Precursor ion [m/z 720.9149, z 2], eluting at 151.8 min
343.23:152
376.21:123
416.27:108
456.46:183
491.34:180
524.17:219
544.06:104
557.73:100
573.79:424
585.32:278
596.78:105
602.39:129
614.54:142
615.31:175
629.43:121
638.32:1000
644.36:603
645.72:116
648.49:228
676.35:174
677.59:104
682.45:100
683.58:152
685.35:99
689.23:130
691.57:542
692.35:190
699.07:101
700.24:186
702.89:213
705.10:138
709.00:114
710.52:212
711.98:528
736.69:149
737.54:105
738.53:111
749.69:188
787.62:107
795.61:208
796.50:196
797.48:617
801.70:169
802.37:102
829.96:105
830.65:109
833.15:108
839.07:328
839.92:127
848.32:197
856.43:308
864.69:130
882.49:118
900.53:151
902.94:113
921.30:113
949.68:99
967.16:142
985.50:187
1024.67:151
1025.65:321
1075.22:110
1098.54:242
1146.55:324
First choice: (tmt)-LIEPDVELQR
Chance of being right: 0.99
Other possibilities: none
Formula: C61[13C]4H110N15[15N]O20 | Precursor error: -2.4 ppm | Explained intensity: 28% | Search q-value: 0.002 | Residues whose order the peaks leave open: V6-E7, L8-R10
Matched peaks: 797.48 b(5)+; 644.36 y(5)+; 711.98 parent-H2O++; 1025.65 b(7)+; 856.43 y(7)+; 585.32 b(3)+; 1098.54 y(9)+; 985.50 y(8)+; 456.46 b(2)+; 343.23 b(1)+; 416.27 y(3)+; 682.45 b(4)+

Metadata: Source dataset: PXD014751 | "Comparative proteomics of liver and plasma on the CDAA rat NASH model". The material is from Rattus norvegicus. Experimental condition: strain: Han Wistar (RjHan:WI); time: 12 weeks on diet; diet: CDAA and CSAA animals mixed in one TMT plex. Digested with trypsin. Acquisition: CID on Orbitrap Fusion Lumos. Fragments were measured at unit resolution, so match them within 0.5 m/z.